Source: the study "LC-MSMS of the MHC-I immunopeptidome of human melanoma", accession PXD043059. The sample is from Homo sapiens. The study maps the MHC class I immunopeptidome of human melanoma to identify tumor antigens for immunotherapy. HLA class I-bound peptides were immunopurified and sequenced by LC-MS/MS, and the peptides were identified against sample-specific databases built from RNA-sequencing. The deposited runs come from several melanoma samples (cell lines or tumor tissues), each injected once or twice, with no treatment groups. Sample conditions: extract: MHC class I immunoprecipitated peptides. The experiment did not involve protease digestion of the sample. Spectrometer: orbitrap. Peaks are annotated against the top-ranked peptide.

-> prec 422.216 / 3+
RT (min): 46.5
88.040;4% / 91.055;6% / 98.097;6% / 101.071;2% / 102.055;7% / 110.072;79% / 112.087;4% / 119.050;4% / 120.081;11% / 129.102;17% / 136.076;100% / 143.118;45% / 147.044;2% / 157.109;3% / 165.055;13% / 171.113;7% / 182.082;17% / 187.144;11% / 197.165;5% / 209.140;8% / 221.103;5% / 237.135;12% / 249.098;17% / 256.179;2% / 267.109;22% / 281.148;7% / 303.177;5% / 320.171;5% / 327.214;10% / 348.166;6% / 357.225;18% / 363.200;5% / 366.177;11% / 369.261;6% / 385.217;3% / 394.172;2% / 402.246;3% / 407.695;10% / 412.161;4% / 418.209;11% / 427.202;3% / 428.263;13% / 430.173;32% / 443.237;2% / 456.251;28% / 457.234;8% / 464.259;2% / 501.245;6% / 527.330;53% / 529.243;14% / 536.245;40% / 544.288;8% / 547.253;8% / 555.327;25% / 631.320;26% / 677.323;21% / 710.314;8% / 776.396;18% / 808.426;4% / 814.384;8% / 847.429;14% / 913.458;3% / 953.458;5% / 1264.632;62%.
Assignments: 102.055 [imm. E], 110.072 [imm. H], 112.087 [imm. R-NH3], 136.076 [imm. Y], 143.118 [a2], 171.113 [b2], 182.082 [y1], 209.140 [HV-CO internal], 237.135 [HV internal], 249.098 [EH-H2O internal], 256.179 [VR internal], 267.109 [EH internal], 281.148 [y2], 327.214 [b3], 348.166 [EHV-H2O internal], 366.177 [EHV internal], 385.217 [VRE internal], 412.161 [YEH-H2O internal], 418.209 [y3], 428.263 [a4], 430.173 [YEH internal], 456.251 [b4], 527.330 [a5], 529.243 [y4-H2O], 547.253 [y4], 555.327 [b5], 710.314 [y5], 847.429 [b7], 1264.632 [parent]
Leading candidate: AVREVYEHVY
Assignment confidence: confident, 99%
Other candidates: n/a
PTMs: none
Matched intensity: 68%
Cleavages seen: 8 of 9
From protein: Protein lin-7 homolog C (LIN7C, Q9NUP9)
Position in protein: 49-58
Species: Homo sapiens
Observed mass: 1263.626 Da